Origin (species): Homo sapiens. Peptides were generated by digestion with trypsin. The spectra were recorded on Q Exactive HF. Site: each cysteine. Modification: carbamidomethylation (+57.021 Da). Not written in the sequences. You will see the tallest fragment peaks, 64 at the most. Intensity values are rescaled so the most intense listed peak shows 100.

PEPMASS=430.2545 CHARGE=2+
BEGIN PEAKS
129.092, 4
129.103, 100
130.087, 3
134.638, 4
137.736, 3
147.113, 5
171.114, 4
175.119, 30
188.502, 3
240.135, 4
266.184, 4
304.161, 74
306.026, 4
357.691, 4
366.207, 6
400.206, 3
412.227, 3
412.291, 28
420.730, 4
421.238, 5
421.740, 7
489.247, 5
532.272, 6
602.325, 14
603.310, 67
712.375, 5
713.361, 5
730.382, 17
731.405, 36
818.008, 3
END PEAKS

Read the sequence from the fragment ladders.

The 2+ precursor at m/z 430.2545 corresponds to a neutral mass of 858.494 Da.

We read the y series from the C-terminus, starting from water plus a proton (19.018):
y1 175.119: +156.101 = R
y2 304.161: +129.042 = E
y4 532.272: +228.111 = a gap consistent with D + L/I, or E + V, or M + P
y5 603.310: +71.038 = A
y6 731.405: +128.095 = K
Difference between MH+ and the last y ion: 128.10 = K

Together the steps give KKA<gap 228.111>ER, with each open stretch written as its mass.

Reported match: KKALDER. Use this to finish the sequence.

228.111 Da is LD, whose residues add up to 228.111.
Peptide mass: 858.492 Da (calculated).

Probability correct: 0.99
Fragment annotation: 304.161: y2+, 603.310: y5+, 731.405: y6+, 175.119: y1+, 421.740: parent-NH3++, 532.272: y4+, 366.207: y6++, 357.691: y6-NH3++